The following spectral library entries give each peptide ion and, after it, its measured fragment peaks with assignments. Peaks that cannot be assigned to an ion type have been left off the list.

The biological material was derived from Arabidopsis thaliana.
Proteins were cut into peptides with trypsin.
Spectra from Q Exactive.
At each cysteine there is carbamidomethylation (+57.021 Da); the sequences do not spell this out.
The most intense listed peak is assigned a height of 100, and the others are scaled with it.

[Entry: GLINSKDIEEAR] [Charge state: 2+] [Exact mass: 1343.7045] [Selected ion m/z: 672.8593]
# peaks
175.119 100.00 y1
1061.522 77.32 y9
732.351 60.09 y6
143.118 50.90 a2
246.156 44.52 y2
617.325 42.38 y5
947.474 39.29 y8
228.133 24.06 internal IN
171.113 21.66 b2
153.102 20.65 b2-18
158.092 17.61 y1-17
102.055 16.06 immonium E
860.449 14.96 y7
112.087 10.66 immonium R-17
1044.493 10.04 y9-17
1157.576 9.27 y10-17
Probability correct: 99%

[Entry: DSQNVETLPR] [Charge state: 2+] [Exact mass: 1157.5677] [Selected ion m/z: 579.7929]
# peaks
86.097 100.00 immonium L/I
101.071 89.95 immonium Q
615.347 88.91 y5
486.303 61.07 y4
828.457 60.00 y7
84.045 59.84 immonium E-18
272.172 55.73 y2
175.119 51.98 y1
255.145 46.66 y2-17
714.415 36.92 y6
185.056 25.28 b2-18
175.072 24.74 a2
88.040 21.95 a1
313.115 21.30 b3-18
102.056 14.95 immonium E
385.256 11.53 y3
811.428 8.71 y7-17
597.336 8.56 y5-18
112.087 6.43 immonium R-17
87.056 6.15 immonium N
203.066 5.98 b2
445.169 5.74 b4
243.108 5.47 internal QN
Probability correct: 99%